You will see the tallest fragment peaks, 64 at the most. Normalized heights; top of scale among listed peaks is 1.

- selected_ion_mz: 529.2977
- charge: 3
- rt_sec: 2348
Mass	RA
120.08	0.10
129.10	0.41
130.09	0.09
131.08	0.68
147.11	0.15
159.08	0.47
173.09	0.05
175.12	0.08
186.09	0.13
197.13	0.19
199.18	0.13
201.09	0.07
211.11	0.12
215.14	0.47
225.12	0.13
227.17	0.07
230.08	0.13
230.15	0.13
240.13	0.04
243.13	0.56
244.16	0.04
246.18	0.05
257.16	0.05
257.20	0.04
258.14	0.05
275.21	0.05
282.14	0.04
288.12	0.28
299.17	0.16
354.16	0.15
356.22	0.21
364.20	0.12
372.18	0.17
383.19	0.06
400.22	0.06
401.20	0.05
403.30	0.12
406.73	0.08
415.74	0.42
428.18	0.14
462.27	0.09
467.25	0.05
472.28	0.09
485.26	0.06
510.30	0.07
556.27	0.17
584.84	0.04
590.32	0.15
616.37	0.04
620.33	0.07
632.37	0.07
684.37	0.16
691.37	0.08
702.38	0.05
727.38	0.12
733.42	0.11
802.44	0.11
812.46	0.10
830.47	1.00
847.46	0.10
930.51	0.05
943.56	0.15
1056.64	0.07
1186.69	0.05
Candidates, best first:
1. SAEIELLPTNDKKK [near certain, 99%]
Modifications: none; Monoisotopic mass: 1584.8723 Da; Precursor error: -0.6 ppm; Taxon: Homo sapiens; Measured neutral mass: 1584.871 Da
Peak identities: y1 at 147.11, y2 at 275.21, y3 at 403.30, y5 at 632.37, y6 at 733.42, y7 at 830.47, y7^2+ at 415.74, y8 at 943.56, y8^2+ at 472.28, y9 at 1056.64, b2 at 159.08, b3 at 288.12, b4 at 401.20, y1-H2O at 129.10, y1-NH3 at 130.09, y2-H2O at 257.20, y7-H2O at 812.46, y7-H2O^2+ at 406.73, b4-H2O at 383.19, a2 at 131.08, internal AE-CO at 173.09, internal LL-CO at 199.18, internal AE at 201.09, internal EI-CO at 215.14, internal EI-H2O at 225.12, internal LL at 227.17, internal ND at 230.08, internal EI at 243.13, internal EIE-H2O at 354.16, internal IEL at 356.22, internal EIE at 372.18, internal PTND at 428.18, internal EIEL at 485.26, internal PTNDK at 556.27, internal PTNDKK at 684.37

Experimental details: Organism: Homo sapiens. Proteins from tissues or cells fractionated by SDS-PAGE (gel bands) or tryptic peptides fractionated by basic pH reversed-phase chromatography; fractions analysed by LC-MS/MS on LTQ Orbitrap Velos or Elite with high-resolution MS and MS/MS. Sample conditions: clinical group: histologically normal; time: fetal; material: liver; extract: basic reversed-phase peptide fractionation; method: basic reversed-phase fractionation, LTQ Orbitrap Elite; fraction: 20. The peptide ions were fragmented by HCD.